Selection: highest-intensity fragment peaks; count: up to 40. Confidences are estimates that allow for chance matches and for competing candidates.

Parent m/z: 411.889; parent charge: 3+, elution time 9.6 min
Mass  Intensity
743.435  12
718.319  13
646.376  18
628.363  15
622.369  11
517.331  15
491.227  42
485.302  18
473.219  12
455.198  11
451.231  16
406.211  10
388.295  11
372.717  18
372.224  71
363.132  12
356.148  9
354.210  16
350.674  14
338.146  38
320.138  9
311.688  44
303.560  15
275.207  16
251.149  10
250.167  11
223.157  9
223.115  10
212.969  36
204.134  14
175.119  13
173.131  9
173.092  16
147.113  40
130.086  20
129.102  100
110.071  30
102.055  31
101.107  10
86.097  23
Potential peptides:
1) KC(pam)STPEEIKK (99%)
PTMs: propionamide on C2 | Elemental formula: C52H92N14O18S | Measured neutral mass: 1232.645 Da
Fragment ions: 129.10 y1-H2O; 372.22 y6^2; 491.23 b4; 147.11 y1; 102.06 imm. E; 86.10 imm. L/I; 130.09 y1-NH3; 646.38 y5; 275.21 y2; 517.33 y4; 628.36 y5-H2O; 473.22 b4-H2O; 363.13 internal C(pam)ST; 743.44 y6; 250.17 y4-H2O^2; 388.30 y3; 406.21 prec-NH3^3; 101.11 a1

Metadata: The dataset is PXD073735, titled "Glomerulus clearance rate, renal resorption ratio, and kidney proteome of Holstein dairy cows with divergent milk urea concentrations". Organism(s): Bos taurus. Recorded for this sample: strain: German Holstein; material: kidney cortex and medulla; medium: total mixed ration, 15% crude protein. The digestion used trypsin. The instrument was Q Exactive HF.